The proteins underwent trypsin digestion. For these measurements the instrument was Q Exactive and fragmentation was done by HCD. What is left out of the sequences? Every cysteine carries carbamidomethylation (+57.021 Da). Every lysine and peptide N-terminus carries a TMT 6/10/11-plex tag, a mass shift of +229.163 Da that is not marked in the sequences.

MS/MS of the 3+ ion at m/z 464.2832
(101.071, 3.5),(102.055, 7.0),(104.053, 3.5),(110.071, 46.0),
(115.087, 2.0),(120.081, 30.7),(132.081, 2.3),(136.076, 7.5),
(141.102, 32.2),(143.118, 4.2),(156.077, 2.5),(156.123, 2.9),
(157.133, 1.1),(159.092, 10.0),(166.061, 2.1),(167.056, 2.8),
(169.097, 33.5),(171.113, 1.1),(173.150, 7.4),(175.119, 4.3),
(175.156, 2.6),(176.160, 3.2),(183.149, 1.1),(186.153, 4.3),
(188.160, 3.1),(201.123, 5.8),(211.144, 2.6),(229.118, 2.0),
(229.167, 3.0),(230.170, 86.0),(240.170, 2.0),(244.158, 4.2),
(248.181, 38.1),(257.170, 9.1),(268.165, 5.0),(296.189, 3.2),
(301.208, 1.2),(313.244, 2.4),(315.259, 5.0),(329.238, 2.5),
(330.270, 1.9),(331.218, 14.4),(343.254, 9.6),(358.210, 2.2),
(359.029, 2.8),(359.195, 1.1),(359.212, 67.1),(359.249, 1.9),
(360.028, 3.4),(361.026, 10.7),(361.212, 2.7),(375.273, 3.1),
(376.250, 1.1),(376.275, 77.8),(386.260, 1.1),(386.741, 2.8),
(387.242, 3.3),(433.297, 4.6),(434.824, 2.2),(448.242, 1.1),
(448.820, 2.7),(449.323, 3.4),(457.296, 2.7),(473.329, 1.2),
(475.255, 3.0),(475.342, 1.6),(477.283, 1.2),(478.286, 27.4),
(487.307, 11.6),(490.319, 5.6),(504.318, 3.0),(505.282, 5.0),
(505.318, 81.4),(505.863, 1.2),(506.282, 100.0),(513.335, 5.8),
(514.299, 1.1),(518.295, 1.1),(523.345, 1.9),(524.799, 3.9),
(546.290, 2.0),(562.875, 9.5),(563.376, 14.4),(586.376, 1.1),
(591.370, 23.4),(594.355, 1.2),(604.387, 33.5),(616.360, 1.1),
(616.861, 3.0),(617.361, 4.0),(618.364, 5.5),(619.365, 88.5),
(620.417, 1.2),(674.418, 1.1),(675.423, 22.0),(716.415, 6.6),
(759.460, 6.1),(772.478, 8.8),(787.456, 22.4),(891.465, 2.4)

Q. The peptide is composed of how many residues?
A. It has 8 residues.

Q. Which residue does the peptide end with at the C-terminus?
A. Lysine, i.e. K.

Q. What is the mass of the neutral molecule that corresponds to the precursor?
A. Computed: 1389.828 Da. Method: (m/z − 1.00728) × 3.

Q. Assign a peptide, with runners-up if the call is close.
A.
* EFIPAVEK (0.99)

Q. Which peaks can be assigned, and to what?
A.
imm. E	102.055
imm. F	120.081
int(PA-CO)	141.102
int(AV-CO)	143.118
int(PA)	169.097
int(AV)	171.113
int(IP-CO)	183.149
int(VE-CO)	201.123
int(IP)	211.144
int(VE)	229.118
cleaved tag	230.170
y2-H2O^2+	244.158
int(PAV)	268.165
a1	331.218
int(FIP)	358.210
b1	359.212
y1-NH3	359.249
y1	376.275
y5^2+	386.741
a2	478.286
y2-H2O	487.307
y2	505.318
b2	506.282
y3-H2O	586.376
a3	591.370
y3	604.387
b3	619.365
y4	675.423
b4	716.415
a5	759.460
y5	772.478
b5	787.456